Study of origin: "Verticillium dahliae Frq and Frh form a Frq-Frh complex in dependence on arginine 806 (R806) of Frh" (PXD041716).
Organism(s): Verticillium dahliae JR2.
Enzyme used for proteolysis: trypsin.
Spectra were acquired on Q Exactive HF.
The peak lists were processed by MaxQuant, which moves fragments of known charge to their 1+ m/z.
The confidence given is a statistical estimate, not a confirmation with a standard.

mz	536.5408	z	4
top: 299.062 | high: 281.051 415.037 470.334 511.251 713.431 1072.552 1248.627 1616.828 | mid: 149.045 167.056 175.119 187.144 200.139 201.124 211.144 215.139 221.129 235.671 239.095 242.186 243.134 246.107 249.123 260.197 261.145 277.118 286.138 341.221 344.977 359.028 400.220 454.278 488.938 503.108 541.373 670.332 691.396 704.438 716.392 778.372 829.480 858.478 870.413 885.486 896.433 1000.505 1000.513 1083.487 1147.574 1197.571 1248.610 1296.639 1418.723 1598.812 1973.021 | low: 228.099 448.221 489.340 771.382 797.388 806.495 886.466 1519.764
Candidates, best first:
* (cam)-LDLKPTGLTFDGHSDTLKK (medium, 80%)
Precursor neutral mass: 2142.134 Da
What each peak is:
ion	m/z
b2	286.138
y4	489.340
y6	691.396
y8	885.486
y9	1000.505
y10	1147.574
y11	1248.627
y13	1418.723
y14	1519.764
y15-H2O	1598.812
y15	1616.828
y18	1973.021